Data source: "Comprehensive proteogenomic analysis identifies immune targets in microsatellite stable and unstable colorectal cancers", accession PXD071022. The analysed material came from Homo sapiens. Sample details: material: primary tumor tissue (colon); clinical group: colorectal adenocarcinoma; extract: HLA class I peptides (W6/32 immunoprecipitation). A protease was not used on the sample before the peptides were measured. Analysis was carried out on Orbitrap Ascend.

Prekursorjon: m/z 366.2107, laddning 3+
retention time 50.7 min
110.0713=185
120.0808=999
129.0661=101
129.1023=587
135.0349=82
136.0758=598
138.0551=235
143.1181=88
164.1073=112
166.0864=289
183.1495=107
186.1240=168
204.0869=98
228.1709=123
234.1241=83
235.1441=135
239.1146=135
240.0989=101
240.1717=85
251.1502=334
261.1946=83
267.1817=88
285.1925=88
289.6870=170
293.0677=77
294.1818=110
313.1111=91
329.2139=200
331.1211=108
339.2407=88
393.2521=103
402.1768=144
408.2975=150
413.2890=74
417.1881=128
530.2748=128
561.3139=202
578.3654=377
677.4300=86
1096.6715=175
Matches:
- QQYVGKVKF | almost certain, 99%
Formula: C52H81N13O13
Monoisotopic mass: 1095.6077 Da
Protein's organism: Homo sapiens
Neutral mass: 1095.610 Da
Order not shown by the fragments: Q1-Y3, G5-K6
Annotated peaks:
| m/z | ion |
|---|---|
| 120.0808 | Imm-F |
| 136.0758 | Imm-Y |
| 166.0864 | y1 |
| 186.1240 | GK internal |
| 228.1709 | KV internal |
| 239.1146 | b2-H2O |
| 240.0989 | b2-NH3 |
| 285.1925 | VGK internal |
| 289.6870 | y5 2+ |
| 294.1818 | y2 |
| 393.2521 | y3 |
| 402.1768 | b3-H2O |
| 413.2890 | GKVK internal |
| 578.3654 | y5 |
| 677.4300 | y6 |